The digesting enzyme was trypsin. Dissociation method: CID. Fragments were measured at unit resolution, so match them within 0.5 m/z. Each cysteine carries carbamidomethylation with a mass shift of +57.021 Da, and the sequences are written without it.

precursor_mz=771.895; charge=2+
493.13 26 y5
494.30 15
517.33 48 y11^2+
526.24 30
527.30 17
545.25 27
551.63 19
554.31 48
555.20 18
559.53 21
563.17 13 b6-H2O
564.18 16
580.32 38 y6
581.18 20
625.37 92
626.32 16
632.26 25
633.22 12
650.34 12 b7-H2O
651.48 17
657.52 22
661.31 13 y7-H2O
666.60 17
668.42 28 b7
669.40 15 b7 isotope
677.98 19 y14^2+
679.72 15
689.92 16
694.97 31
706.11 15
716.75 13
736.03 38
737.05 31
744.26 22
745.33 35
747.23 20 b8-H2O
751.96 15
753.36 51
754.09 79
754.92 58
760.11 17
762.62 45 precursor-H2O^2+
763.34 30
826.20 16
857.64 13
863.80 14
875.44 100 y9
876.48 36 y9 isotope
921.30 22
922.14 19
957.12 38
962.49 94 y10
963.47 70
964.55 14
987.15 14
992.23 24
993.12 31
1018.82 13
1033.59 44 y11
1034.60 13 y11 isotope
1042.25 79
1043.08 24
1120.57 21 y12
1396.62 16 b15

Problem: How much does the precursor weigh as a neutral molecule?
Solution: That works out to 1541.775 Da: (m/z − 1.00728) × 2.

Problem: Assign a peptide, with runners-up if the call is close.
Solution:
- STFSSASPVVSGAFAK: confident

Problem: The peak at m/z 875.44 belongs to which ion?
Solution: Peak at m/z 875.44, assigned y9: the last 9 residues (PVVSGAFAK), charge 1+.

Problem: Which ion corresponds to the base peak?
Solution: m/z 875.44 is identified as y9, representing the last 9 residues (PVVSGAFAK), charge 1+.

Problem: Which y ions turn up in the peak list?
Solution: y5, y6, y9, y10, y11, y12 and y14.